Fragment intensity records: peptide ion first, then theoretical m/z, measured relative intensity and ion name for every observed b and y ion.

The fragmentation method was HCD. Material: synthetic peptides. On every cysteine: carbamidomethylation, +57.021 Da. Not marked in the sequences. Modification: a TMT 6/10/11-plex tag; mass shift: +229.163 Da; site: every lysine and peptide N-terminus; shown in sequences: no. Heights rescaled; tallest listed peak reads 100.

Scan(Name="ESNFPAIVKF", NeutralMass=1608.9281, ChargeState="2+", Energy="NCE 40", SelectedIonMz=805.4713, peak_list={359.213: (66, "b1"), 446.245: (40, "b2"), 523.344: (56, "y2"), 560.288: (100, "b3"), 622.413: (43, "y3"), 707.356: (66, "b4"), 722.932: (6, "b9++"), 735.497: (16, "y4"), 804.409: (12, "b5"), 875.446: (41, "b6"), 903.586: (48, "y6"), 988.530: (29, "b7"), 1050.655: (8, "y7"), 1087.599: (9, "b8"), 1251.730: (5, "y9")})

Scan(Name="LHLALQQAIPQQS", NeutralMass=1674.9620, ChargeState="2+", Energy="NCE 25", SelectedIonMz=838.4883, peak_list={234.108: (8, "y2"), 459.220: (100, "y4"), 480.313: (1, "b2"), 517.321: (6, "b7++"), 552.840: (26, "b8++"), 572.304: (4, "y5"), 593.397: (2, "b3"), 609.382: (14, "b9++"), 664.434: (3, "b4"), 721.938: (1, "b11++"), 777.518: (4, "b5"), 785.967: (5, "b12++"), 905.577: (4, "b6"), 1033.636: (4, "b7"), 1104.673: (17, "b8"), 1217.757: (62, "b9")})

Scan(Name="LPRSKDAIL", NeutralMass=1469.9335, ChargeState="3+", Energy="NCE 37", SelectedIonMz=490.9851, peak_list={132.102: (29, "y1"), 245.186: (14, "y2"), 298.708: (21, "b3++"), 343.254: (100, "b1"), 564.851: (50, "y8++"), 578.366: (29, "b6++"), 613.885: (7, "b7++")})

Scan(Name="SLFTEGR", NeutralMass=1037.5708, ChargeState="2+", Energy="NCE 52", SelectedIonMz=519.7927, peak_list={175.119: (100, "y1"), 232.140: (84, "y2"), 317.202: (77, "b1"), 361.183: (6, "y3"), 430.286: (61, "b2"), 462.231: (6, "y4"), 577.355: (21, "b3"), 609.299: (4, "y5"), 678.402: (4, "b4"), 722.383: (2, "y6")})

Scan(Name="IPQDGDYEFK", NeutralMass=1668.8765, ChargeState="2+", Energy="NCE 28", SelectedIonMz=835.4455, peak_list={343.254: (100, "b1"), 376.276: (9, "y1"), 440.307: (1, "b2"), 523.344: (11, "y2"), 568.366: (2, "b3"), 652.387: (4, "y3"), 664.322: (35, "y9++"), 683.393: (21, "b4"), 815.450: (19, "y4"), 855.441: (10, "b6"), 930.477: (1, "y5"), 987.498: (17, "y6"), 1102.525: (4, "y7"), 1147.547: (3, "b8"), 1294.615: (1, "b9"), 1327.637: (37, "y9")})

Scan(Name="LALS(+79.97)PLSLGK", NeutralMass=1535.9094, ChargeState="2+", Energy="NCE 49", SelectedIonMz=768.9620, peak_list={343.254: (100, "b1"), 376.276: (17, "y1"), 414.291: (83, "b2"), 433.297: (32, "y2"), 527.375: (17, "b3"), 546.381: (12, "y3"), 633.413: (17, "y4"), 746.497: (2, "y5"), 843.550: (8, "y6")})

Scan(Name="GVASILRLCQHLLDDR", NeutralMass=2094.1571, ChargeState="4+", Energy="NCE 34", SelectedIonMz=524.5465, peak_list={175.119: (27, "y1"), 290.146: (80, "y2"), 316.174: (3, "y5++"), 384.704: (10, "y6++"), 386.260: (5, "b2"), 405.173: (19, "y3"), 457.297: (6, "b3"), 463.803: (6, "b7++"), 488.948: (54, "b11+++"), 518.257: (90, "y4"), 526.643: (27, "b12+++"), 528.748: (2, "y8++"), 544.329: (13, "b4"), 546.963: (2, "y13+++"), 564.338: (5, "b13+++"), 585.290: (3, "y9++"), 600.360: (20, "b9++"), 602.680: (53, "b14+++"), 631.341: (47, "y5"), 641.022: (15, "b15+++"), 657.413: (6, "b5"), 663.341: (2, "y10++"), 664.390: (100, "b10++"), 732.919: (49, "b11++"), 768.400: (6, "y6"), 776.425: (2, "y12++"), 819.941: (4, "y13++"), 855.459: (3, "y14++")})

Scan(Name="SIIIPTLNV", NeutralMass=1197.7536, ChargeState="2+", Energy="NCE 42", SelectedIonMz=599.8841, peak_list={118.086: (1, "y1"), 232.129: (7, "y2"), 317.202: (14, "b1"), 430.286: (48, "b2"), 543.370: (100, "b3"), 656.454: (60, "b4"), 753.507: (1, "b5"), 854.555: (7, "b6")})

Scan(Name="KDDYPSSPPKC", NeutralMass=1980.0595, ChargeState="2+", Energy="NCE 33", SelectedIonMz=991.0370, peak_list={536.306: (3, "y2"), 587.428: (15, "b1"), 626.335: (6, "b7++"), 633.359: (12, "y3"), 702.455: (28, "b2"), 730.412: (82, "y4"), 817.482: (100, "b3"), 902.016: (45, "b10++"), 904.476: (8, "y6"), 980.545: (28, "b4"), 1001.529: (32, "y7"), 1164.592: (48, "y8"), 1251.662: (24, "b7"), 1279.619: (12, "y9"), 1394.646: (6, "y10")})